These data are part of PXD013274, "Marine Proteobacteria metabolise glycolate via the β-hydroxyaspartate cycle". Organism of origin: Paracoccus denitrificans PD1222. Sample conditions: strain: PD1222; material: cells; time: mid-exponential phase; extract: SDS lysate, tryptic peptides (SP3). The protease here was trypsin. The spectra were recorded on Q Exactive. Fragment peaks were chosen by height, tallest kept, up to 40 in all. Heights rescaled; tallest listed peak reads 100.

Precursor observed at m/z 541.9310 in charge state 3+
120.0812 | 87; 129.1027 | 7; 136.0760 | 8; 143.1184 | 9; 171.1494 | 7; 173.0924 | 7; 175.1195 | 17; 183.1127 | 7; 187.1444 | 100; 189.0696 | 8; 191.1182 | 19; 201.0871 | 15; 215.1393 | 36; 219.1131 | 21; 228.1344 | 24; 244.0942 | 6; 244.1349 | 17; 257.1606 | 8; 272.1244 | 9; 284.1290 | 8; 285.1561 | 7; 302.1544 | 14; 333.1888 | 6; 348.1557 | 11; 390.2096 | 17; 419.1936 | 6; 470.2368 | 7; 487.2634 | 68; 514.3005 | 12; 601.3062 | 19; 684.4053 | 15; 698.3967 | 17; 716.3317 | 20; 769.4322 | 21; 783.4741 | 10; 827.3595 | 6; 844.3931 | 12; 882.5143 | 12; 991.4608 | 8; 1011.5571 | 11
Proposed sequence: TLFAEAFQDNPGSAR
Match probability: 0.99
Modified residues: none
Molecular formula: C71H106N20O24
Monoisotopic mass: 1622.7689 Da
Backbone bonds with an ion: 9 of 14
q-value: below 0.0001
Protein match: GCN5-related N-acetyltransferase (Pden_4101, A1B9H3)
Observed mass: 1622.771 Da
Fragment assignments: [(120.0812, "Imm-F"), (173.0924, "int(AE-CO)"), (175.1195, "y(1)"), (187.1444, "a(2)"), (191.1182, "int(FA-CO)"), (201.0871, "int(AE)"), (215.1393, "b(2)"), (219.1131, "int(FA)"), (244.0942, "int(QD)"), (244.1349, "y(5)²⁺"), (272.1244, "int(AEA)"), (333.1888, "y(3)"), (348.1557, "int(FAE)"), (390.2096, "y(4)"), (419.1936, "int(FAEA)"), (470.2368, "y(5)-NH3"), (487.2634, "y(5)"), (601.3062, "y(6)"), (716.3317, "y(7)"), (827.3595, "y(8)-NH3"), (844.3931, "y(8)"), (991.4608, "y(9)")]
Probably mixed in: MGIVGLPNVGK (2+, m/z 542.81): b(2) 189.0696, b(3) 302.1544, y(5) 514.3005, y(7) 684.4053, y(8) 783.4741